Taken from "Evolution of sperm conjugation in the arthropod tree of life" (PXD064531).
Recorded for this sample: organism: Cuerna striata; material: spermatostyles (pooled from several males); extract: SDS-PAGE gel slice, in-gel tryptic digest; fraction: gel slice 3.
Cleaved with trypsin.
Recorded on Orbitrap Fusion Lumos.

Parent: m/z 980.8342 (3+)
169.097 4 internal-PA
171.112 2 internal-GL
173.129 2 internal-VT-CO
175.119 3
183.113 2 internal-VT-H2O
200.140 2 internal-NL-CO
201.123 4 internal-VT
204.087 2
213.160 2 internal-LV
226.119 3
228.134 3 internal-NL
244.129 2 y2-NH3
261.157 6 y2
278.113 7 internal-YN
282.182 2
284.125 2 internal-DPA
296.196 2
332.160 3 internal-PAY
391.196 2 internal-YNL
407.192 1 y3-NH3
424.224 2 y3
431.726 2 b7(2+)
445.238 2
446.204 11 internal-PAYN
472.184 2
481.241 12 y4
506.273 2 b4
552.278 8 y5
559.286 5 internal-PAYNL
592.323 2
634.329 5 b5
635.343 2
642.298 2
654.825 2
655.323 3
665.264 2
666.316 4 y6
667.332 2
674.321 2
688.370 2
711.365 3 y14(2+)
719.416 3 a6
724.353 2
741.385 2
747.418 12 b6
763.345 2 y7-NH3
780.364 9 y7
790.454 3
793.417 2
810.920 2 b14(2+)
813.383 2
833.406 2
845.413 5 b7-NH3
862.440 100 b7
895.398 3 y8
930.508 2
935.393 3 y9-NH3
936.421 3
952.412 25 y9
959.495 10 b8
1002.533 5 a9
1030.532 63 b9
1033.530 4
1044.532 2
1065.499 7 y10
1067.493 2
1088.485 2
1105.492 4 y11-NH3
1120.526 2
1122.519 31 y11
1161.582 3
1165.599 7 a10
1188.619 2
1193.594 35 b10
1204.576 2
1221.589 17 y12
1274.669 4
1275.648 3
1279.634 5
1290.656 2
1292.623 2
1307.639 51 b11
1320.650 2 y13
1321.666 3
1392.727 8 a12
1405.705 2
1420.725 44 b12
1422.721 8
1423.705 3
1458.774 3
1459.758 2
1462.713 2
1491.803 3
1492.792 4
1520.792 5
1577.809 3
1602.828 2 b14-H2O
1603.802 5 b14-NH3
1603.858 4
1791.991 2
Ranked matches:
* RTFTQLDPAYNLVTVVGLGDNNAGYNK [almost certain]
Calculated mass: 2939.4777 Da | Precursor error: +1.0 ppm | Bond coverage: 22 of 26 | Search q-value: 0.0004 | Neutral mass: 2939.481 Da